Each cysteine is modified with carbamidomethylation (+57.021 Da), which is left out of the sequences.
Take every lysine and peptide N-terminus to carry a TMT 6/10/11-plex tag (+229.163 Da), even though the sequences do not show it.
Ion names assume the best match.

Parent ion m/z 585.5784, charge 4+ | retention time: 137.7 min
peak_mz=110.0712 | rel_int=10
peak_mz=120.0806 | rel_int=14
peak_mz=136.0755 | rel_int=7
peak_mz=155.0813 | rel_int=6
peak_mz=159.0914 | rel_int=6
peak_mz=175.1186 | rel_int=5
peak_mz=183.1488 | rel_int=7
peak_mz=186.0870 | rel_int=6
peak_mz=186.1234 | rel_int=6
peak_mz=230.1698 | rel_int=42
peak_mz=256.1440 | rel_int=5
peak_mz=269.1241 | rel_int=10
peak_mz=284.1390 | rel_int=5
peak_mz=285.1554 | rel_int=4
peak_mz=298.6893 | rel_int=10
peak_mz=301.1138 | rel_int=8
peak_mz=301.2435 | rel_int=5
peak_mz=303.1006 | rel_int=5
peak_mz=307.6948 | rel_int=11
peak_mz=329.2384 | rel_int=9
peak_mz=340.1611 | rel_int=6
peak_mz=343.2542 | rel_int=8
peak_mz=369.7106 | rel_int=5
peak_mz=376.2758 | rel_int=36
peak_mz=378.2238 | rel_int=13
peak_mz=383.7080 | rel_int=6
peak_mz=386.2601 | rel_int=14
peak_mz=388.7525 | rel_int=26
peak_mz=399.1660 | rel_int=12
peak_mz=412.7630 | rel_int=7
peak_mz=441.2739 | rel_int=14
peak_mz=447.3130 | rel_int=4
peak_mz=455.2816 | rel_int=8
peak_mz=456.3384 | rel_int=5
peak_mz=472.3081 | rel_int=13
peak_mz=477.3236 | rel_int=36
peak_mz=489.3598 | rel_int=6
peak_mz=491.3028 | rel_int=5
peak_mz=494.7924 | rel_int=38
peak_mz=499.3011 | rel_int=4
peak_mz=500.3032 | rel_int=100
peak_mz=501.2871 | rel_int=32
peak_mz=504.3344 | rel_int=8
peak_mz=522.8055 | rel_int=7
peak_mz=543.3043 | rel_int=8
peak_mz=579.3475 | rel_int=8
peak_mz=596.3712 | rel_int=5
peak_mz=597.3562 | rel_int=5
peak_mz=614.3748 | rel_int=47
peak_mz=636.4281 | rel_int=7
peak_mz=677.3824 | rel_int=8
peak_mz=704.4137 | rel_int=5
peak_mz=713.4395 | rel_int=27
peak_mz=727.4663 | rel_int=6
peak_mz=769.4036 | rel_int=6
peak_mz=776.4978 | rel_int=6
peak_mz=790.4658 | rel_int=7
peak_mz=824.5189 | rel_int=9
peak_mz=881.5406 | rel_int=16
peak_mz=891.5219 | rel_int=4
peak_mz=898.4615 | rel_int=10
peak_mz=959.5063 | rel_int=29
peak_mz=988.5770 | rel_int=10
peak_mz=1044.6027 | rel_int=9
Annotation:
H immonium: 110.0712
Y immonium: 136.0755
int GP: 155.0813
W immonium: 159.0914
int AN: 186.0870
tag ion: 230.1698
int PW-CO: 256.1440
int GNP: 269.1241
int PW: 284.1390
int ANV: 285.1554
y(3)-H2O++: 298.6893
int DAN: 301.1138
a(1)+: 301.2435
y(3)++: 307.6948
b(1)+: 329.2384
y(1)+: 376.2758
b(2)+: 386.2601
int PWD: 399.1660
y(5)++: 412.7630
y(6)++: 441.2739
a(3)+: 472.3081
y(2)+: 477.3236
b(3)+: 500.3032
y(7)++: 522.8055
y(8)++: 579.3475
y(3)-H2O+: 596.3712
b(4)+: 597.3562
y(4)+: 727.4663
y(5)+: 824.5189
y(6)+: 881.5406
b(6)+: 898.4615
y(7)+: 1044.6027
Plausible peptides: {"VGNPWDANVLYGPLHTK": "99%"}
PTMs: only the fixed ones
Formula: C103[13C]8H169N25[15N]2O28
Calculated monoisotopic mass: 2338.2839 Da
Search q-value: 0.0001
Measured neutral mass: 2338.284 Da
Residues the ladder does not order: W5-D6, A7-V9

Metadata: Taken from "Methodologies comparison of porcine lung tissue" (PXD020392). Species of origin: Sus scrofa domesticus. Experimental condition: material: lung tissue; tmt mix: control and hydrogen sulfide inhalation lung samples; fraction: fraction 4. Peptides were produced with trypsin as the protease. Instrument: Orbitrap Fusion Lumos (fragmentation by HCD).